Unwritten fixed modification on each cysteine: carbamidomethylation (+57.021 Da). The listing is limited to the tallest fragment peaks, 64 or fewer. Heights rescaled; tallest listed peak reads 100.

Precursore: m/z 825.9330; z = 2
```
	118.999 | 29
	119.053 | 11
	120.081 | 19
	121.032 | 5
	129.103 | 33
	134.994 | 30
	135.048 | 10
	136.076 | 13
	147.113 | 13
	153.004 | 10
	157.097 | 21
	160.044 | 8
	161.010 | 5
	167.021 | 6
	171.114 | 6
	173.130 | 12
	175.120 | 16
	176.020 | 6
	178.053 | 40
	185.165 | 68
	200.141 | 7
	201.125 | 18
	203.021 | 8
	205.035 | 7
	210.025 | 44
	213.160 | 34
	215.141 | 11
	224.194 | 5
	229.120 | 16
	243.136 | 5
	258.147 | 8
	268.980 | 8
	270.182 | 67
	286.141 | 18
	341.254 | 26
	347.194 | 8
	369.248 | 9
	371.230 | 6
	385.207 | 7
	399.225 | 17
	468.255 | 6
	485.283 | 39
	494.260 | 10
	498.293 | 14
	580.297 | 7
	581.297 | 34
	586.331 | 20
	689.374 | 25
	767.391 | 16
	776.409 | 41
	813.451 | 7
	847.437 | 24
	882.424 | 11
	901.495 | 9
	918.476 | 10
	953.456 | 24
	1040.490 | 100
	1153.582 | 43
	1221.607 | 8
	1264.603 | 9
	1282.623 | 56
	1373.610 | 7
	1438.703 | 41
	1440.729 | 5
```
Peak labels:
147.113 → y(1)
347.194 → y(3)
494.260 → y(4)
581.297 → y(5)
767.391 → y(7)
882.424 → y(8)
953.456 → y(9)
1040.490 → y(10)
1153.582 → y(11)
1282.623 → y(12)
1438.703 → y(14)
776.409 → y(15)++
213.160 → b(2)
270.182 → b(3)
369.248 → b(4)
498.293 → b(5)
129.103 → y(1)-H2O
258.147 → y(2)-H2O
1264.603 → y(12)-H2O
185.165 → a(2)
341.254 → a(4)
157.097 → internal GV
171.114 → internal IG
173.130 → internal IS-CO
201.125 → internal IS
215.141 → internal EI-CO
229.120 → internal VE
243.136 → internal EI
286.141 → internal GVE
399.225 → internal IGVE
120.081 → imm F
Best hit: VIGVEISADSVSFAEK
How sure: 0.99
Alternatives: nothing close
PTMs: none; Error: +0.1 ppm; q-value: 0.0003; Neutral mass: 1649.851 Da

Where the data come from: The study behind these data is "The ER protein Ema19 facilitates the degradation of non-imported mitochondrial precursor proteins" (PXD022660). Species listed for the study: Chlamydomonas reinhardtii and Saccharomyces cerevisiae. The sample: material: cell lysate; medium: full medium with 2% glucose; extract: GFP-Trap co-immunoprecipitation, on-bead tryptic digest. Protein cleavage by trypsin. Instrument = Q Exactive HF. Where isotope peaks gave a fragment's charge, it was converted to its singly charged m/z.